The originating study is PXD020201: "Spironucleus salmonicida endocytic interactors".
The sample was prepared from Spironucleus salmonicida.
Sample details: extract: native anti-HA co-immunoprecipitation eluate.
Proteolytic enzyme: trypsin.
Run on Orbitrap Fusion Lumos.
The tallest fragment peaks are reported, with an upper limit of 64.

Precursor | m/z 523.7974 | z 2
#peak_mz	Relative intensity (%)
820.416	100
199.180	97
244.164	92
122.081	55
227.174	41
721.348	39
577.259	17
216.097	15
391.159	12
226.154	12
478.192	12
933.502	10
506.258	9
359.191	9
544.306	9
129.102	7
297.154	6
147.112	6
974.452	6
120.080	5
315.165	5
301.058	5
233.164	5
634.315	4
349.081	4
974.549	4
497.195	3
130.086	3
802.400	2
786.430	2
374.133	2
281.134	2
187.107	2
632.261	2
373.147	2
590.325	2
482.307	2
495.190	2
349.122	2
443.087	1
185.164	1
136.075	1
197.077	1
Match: LIVSQFDPK
Probability correct: 99%
Formula: C49H79N11O14 | Explained intensity: 79% | Source protein: Intraflagellar transport protein 140 (SS50377_13118, V6LQJ6) | Protein positions: 123-131 | Protein's organism: Spironucleus salmonicida | Measured neutral mass: 1045.580 Da | Residues whose order the peaks leave open: none
Peak identities: 120.080 -> F immonium, 129.102 -> y1-H2O, 130.086 -> y1-NH3, 147.112 -> y1, 187.107 -> int(VS), 199.180 -> a2, 216.097 -> int(SQ), 226.154 -> y2-H2O, 227.174 -> b2, 244.164 -> y2, 297.154 -> int(VSQ-H2O), 315.165 -> int(VSQ), 359.191 -> y3, 391.159 -> int(QFD), 478.192 -> int(SQFD), 506.258 -> y4, 634.315 -> y5, 721.348 -> y6, 802.400 -> y7-H2O, 820.416 -> y7, 933.502 -> y8